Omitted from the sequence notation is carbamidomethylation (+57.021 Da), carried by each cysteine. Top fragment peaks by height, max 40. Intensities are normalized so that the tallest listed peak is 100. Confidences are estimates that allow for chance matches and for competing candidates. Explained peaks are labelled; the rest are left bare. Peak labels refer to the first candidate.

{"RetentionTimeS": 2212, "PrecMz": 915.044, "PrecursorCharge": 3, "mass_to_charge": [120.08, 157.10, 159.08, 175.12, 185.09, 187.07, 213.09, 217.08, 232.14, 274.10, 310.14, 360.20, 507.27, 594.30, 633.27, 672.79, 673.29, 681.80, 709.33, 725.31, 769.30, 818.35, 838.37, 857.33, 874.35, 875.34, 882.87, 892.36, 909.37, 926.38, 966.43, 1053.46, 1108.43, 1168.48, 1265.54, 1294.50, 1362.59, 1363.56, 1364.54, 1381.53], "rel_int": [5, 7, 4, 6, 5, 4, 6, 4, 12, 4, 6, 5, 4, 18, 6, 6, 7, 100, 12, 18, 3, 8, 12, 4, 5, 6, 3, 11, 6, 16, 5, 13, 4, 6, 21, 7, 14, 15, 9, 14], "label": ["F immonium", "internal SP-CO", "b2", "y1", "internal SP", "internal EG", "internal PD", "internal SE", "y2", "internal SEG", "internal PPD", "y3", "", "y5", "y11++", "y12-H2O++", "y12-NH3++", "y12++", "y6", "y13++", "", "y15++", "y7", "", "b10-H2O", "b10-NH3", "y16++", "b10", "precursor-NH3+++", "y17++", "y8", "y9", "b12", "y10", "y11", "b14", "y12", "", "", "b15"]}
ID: GTSDSSSGNVSEGESPPDSQEDSFQGR (almost certain)
Theoretical neutral mass: 2742.1125 Da | Explained intensity: 92% | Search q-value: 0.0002 | Source protein: PHD finger protein 10 (PHF10, Q8WUB8) | Location: 317-343 | Taxon: Homo sapiens | Precursor neutral mass: 2742.110 Da

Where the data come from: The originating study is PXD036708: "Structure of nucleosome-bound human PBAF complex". The sample originates from Homo sapiens. Sample details: strain: Expi293F; material: purified recombinant PBAF complex bound to acetylated nucleosome; treatment: DSS cross-linking with ADP-BeF3. Cleaved with trypsin. Recorded with HCD fragmentation (instrument: Q Exactive).